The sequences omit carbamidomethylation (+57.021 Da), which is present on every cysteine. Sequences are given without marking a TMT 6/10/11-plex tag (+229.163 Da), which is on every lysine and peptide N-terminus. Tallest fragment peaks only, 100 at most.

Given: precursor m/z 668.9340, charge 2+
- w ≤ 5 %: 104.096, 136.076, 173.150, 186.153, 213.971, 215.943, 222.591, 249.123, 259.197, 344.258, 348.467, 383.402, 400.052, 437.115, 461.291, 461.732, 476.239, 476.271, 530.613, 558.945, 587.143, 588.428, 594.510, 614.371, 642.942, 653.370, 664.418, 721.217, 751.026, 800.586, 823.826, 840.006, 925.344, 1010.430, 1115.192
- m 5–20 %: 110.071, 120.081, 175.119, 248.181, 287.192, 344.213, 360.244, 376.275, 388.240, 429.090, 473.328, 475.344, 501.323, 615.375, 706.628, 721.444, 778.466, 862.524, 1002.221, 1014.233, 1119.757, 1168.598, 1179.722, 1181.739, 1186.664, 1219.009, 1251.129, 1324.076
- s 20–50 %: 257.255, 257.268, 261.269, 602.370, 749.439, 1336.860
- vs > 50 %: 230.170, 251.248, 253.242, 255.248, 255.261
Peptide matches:
  GTLTFIVK | 0.99
PTMs: only the fixed ones | Monoisotopic mass: 1335.8532 Da | Matched intensity: 26% | Backbone bonds with an ion: 7 of 7 | Neutral mass: 1335.853 Da
What each peak is: 376.275: y1, 475.344: y2, 588.428: y3, 287.192: b1, 388.240: b2, 501.323: b3, 602.370: b4, 749.439: b5, 862.524: b6, 259.197: a1, 360.244: a2, 473.328: a3, 721.444: a5, 1336.860: p, 120.081: immonium F, 230.170: tag ion

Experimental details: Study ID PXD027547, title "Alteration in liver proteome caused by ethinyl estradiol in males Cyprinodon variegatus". This one is from Cyprinodon variegatus. Liver proteins extracted in urea/thiourea/CHAPS by sonication, acetone precipitated, trypsin digested, TMT10-plex labelled, pooled, high-pH reversed-phase fractionated into 8 fractions; nanoLC (EASY-nLC) ESI-MS/MS on LTQ Orbitrap Elite. The sample: run type: fraction series; material: liver; sex: male; TMT mix: 5 ethinyl estradiol 100 ng/L pools and 5 solvent control (DMSO) pools; time: 7 days exposure. Digest: trypsin. The spectra were recorded on LTQ Orbitrap Elite.